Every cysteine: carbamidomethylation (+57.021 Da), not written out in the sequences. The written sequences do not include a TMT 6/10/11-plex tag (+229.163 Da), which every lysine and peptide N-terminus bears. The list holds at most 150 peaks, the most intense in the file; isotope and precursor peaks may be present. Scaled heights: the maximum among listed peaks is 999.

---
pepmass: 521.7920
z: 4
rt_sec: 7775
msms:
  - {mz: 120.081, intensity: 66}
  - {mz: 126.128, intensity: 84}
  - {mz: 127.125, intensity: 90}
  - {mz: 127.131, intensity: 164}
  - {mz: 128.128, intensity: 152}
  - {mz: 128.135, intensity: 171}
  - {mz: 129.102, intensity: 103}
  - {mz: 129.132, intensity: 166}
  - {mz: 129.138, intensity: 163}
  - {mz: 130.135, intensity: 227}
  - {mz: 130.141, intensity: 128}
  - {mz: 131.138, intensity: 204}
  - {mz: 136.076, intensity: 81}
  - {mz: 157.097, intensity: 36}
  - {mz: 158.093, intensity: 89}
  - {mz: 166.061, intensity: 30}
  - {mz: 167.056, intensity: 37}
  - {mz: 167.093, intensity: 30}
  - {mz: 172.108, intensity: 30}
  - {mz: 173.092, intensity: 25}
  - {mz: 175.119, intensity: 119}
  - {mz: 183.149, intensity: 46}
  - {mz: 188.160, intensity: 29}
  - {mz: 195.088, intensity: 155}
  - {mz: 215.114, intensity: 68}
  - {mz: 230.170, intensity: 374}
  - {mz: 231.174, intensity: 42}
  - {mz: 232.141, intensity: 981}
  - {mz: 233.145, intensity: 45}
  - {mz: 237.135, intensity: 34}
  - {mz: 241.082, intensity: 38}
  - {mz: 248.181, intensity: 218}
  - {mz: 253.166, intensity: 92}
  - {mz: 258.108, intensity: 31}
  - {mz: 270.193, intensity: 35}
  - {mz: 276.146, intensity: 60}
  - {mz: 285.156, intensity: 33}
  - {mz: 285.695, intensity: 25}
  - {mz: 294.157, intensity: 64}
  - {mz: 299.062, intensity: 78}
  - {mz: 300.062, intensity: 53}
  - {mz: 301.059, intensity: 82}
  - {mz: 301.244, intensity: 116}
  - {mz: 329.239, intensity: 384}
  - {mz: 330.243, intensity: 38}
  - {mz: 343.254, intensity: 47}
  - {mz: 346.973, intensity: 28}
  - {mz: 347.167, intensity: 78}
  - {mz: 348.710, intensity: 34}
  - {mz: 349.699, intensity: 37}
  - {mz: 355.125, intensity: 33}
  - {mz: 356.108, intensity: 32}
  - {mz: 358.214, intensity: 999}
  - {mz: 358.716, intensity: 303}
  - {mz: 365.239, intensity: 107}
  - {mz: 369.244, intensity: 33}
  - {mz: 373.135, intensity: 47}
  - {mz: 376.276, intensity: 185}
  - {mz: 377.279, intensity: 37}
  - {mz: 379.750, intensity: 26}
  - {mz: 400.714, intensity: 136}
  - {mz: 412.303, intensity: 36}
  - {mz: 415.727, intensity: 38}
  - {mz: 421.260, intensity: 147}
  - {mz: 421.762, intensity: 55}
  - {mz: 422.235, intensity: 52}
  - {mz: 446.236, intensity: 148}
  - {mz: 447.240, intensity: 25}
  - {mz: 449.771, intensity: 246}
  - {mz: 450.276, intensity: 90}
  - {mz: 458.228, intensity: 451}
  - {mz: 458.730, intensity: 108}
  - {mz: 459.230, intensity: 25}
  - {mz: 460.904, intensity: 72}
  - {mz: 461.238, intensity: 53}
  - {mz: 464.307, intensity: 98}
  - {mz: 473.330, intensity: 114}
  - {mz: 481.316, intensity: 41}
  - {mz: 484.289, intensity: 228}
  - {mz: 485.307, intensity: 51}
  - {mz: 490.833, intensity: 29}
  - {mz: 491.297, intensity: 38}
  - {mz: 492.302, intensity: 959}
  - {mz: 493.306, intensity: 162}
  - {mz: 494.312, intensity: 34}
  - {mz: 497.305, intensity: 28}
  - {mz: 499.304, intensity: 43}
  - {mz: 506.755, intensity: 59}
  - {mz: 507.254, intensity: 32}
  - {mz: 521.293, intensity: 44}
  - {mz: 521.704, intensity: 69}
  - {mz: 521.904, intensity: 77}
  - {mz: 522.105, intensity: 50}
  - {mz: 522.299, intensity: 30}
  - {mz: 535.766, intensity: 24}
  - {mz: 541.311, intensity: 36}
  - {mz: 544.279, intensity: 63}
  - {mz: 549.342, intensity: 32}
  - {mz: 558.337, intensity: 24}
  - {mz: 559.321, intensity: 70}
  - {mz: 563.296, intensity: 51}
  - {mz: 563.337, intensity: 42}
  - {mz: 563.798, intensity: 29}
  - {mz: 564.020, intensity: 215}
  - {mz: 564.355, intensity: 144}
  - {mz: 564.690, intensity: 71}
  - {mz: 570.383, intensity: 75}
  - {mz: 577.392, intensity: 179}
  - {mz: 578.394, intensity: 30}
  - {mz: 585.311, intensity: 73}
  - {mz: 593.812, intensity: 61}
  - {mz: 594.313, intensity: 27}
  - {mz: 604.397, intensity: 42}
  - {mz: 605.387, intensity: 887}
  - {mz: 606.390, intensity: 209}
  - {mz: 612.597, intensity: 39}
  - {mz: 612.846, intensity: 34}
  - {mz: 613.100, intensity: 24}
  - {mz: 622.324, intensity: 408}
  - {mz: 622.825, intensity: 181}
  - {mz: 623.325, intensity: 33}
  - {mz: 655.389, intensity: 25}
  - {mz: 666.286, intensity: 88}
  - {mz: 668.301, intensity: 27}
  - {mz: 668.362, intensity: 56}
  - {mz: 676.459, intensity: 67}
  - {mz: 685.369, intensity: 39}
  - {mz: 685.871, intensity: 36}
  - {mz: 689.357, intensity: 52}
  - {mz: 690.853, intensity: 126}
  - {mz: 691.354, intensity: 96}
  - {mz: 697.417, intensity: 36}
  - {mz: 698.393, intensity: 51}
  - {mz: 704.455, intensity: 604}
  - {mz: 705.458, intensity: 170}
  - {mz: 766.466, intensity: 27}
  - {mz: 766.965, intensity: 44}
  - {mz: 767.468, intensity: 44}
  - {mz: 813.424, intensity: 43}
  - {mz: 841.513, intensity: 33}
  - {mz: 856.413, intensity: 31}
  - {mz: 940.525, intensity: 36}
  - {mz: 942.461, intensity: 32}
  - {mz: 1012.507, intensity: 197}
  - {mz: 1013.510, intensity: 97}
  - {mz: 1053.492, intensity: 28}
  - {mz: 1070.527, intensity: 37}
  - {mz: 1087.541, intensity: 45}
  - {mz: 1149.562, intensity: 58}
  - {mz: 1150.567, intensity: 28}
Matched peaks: reporter (126.128); reporter (127.125); reporter (127.131); reporter (128.128); reporter (128.135); internal-GV-CO (129.102); reporter (129.132); reporter (129.138); reporter (130.135); reporter (130.141); reporter (131.138); imm. Y (136.076); internal-GV (157.097); y1-NH3 (158.093); internal-HG-CO (167.093); y1 (175.119); internal-HG (195.088); y2-NH3 (215.114); whole tag (230.170); whole tag 13C (231.174); y2 (232.141); y2 13C (233.145); internal-VH (237.135); internal-QE (258.108); internal-LR (270.193); internal-GVQ (285.156); internal-VHG (294.157); a1 (301.244); b1 (329.239); b1 13C (330.243); y3 (347.167); y6-NH3²⁺ (349.699); internal-QED-H2O (355.125); y6²⁺ (358.214); y6²⁺ 13C (358.716); internal-QED (373.135); y7²⁺ (415.727); b5²⁺ (421.260); b5²⁺ 13C (421.762); y4 (446.236); y4 13C (447.240); b6²⁺ (449.771); b6²⁺ 13C (450.276); y12³⁺ (460.904); y12³⁺ 13C (461.238); a2 (464.307); internal-DLRV (484.289); b2 (492.302); b2 13C (493.306); b2 13C2 (494.312); b7²⁺ (499.304); y9-NH3²⁺ (535.766); y9²⁺ (544.279); b8²⁺ (563.337); a3 (577.392); a3 13C (578.394); y5-NH3 (585.311); y10²⁺ (593.812); y10²⁺ 13C (594.313); b3 (605.387); b3 13C (606.390); y11²⁺ (622.324); y11²⁺ 13C (622.825); y11²⁺ 13C2 (623.325); a4 (676.459); b10²⁺ (685.369); b10²⁺ 13C (685.871); y12²⁺ (690.853); y12²⁺ 13C (691.354); y6-H2O (697.417); y6-NH3 (698.393); b4 (704.455); b4 13C (705.458); y7-NH3 (813.424); b5 (841.513); y8-NH3 (942.461); y9-NH3 (1070.527); y9 (1087.541)
Plausible peptides:
  VYIVHGVQEDLRVDGR [very high, 99%]
Chemical formula: C89[13C]4H151N26[15N]O27
Mass error: +0.6 ppm
Matched intensity: 72%
From protein: Exosome complex component RRP42 (EXOSC7, Q15024)
Position in protein: 12-27
Measured neutral mass: 2083.139 Da
Order taken from the database: L11-R12

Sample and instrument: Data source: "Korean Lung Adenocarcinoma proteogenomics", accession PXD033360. Sampled organism(s): Homo sapiens. Sample details: material: lung tissue; clinical group: never-smoker lung adenocarcinoma without EGFR or ALK alteration; extract: tryptic peptides, high-pH reversed-phase fraction, global proteome; fraction: 23. The digesting enzyme was trypsin. Instrument: Q Exactive, HCD.